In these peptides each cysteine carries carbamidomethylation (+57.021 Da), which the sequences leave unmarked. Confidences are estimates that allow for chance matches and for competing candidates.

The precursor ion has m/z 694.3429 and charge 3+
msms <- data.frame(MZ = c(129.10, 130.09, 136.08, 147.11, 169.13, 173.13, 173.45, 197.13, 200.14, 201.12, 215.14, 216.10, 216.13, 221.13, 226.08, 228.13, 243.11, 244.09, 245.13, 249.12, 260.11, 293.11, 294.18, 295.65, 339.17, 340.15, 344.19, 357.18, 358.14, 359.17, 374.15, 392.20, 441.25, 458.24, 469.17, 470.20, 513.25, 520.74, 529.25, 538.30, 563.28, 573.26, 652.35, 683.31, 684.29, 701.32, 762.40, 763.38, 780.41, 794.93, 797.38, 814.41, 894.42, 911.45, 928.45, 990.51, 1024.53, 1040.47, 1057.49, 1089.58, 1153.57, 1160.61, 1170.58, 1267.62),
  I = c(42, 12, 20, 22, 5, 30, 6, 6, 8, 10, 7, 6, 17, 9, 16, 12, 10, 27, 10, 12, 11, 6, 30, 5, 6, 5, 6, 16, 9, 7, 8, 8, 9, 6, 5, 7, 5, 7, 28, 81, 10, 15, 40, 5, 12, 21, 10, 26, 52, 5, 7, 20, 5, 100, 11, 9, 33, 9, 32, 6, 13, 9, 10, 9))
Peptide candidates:
- SKQNDQLNELMQNPFFK	almost certain
Mods: none | Calculated monoisotopic mass: 2080.0048 Da | Precursor error: +1.0 ppm | Explained intensity: 80% | Cleavages seen: 15 of 16 | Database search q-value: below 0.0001 | Protein match: Periplasmic serine endoprotease (SMUL_1965, A0AA86ALV4) | Position in protein: 63-79 | Organism: Sulfurospirillum multivorans | Precursor neutral mass: 2080.007 Da | Stretches of unproven order: S1-K2
Fragment assignments:
147.11,y1
294.18,y2
441.25,y3
221.13,y3^2+
538.30,y4
652.35,y5
780.41,y6
911.45,y7
1024.53,y8
1153.57,y9
1267.62,y10
216.13,b2
344.19,b3
458.24,b4
573.26,b5
701.32,b6
814.41,b7
928.45,b8
1057.49,b9
529.25,b9^2+
1170.58,b10
894.42,b15^2+
129.10,y1-18
130.09,y1-17
763.38,y6-17
683.31,b6-18
684.29,b6-17
797.38,b7-17
1040.47,b9-17
520.74,b9-17^2+
200.14,LN-28 internal
216.10,DQ-28 internal
228.13,LN internal
243.11,QN internal
244.09,DQ internal
245.13,PF internal
260.11,MQ internal
357.18,DQL internal
358.14,QND internal
359.17,NPF internal
374.15,MQN internal
392.20,PFF internal

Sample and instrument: Species in the dataset: Sulfurospirillum multivorans and Sulfurospirillum cavolei NBRC 109482. Recorded for this sample: material: cells; extract: crude extract, short SDS gel cleanup. Proteins were proteolysed with trypsin. Spectra from Orbitrap Fusion, fragmentation method HCD.